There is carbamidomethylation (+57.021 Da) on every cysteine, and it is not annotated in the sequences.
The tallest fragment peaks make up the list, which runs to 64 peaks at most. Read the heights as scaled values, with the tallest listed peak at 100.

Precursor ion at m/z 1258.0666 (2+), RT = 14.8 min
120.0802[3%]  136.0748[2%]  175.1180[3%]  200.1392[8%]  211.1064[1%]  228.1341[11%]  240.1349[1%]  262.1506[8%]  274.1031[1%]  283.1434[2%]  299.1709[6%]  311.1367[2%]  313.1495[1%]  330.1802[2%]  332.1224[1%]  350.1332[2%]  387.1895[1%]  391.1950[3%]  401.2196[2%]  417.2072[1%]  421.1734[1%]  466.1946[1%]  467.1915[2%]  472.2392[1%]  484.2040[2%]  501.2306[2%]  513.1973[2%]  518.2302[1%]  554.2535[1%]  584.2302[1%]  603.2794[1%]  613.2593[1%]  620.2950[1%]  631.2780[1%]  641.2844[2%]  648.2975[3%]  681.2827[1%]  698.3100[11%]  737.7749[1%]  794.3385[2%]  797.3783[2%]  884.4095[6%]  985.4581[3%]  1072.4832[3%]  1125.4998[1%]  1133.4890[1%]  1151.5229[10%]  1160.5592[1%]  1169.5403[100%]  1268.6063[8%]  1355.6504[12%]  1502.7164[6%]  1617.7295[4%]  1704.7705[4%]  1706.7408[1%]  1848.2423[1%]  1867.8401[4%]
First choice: NLASDFYSDFSVPSTSVGSYESR - secure, 99%
Mods: none
Calculated monoisotopic mass: 2514.1187 Da
Error: -0.0 ppm
Explained intensity: 92%
Bonds covered: 20 of 22
Neutral mass: 2514.119 Da
Order taken from the database: N1-L2, S4-D5
Peak assignments:
120.08 imm(F)
136.07 imm(Y)
175.12 y1
200.14 a2
211.11 b2-NH3
228.13 b2
262.15 y2
274.10 int. ASD
283.14 int. FY-CO
299.17 b3
311.14 int. FY
332.12 int. SDF-H2O
350.13 int. SDF
387.19 int. LASD
391.20 y3
421.17 int. ASDF
472.24 int. PSTSV
484.20 b5-NH3
501.23 b5
513.20 int. SDFY
554.25 y4
631.28 b6-NH3
641.28 y5
648.30 b6
681.28 y6-NH3
698.31 y6
794.34 b7-NH3
797.38 y7
884.41 y8
985.46 y9
1072.48 y10
1151.52 y11-H2O
1169.54 y11
1268.61 y12
1355.65 y13
1502.72 y14
1617.73 y15
1704.77 y16
1867.84 y17

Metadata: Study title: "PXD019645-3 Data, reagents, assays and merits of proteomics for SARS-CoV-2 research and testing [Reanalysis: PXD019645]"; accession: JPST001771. The proteins were cleaved with trypsin. Analysis was carried out on Orbitrap Fusion Lumos.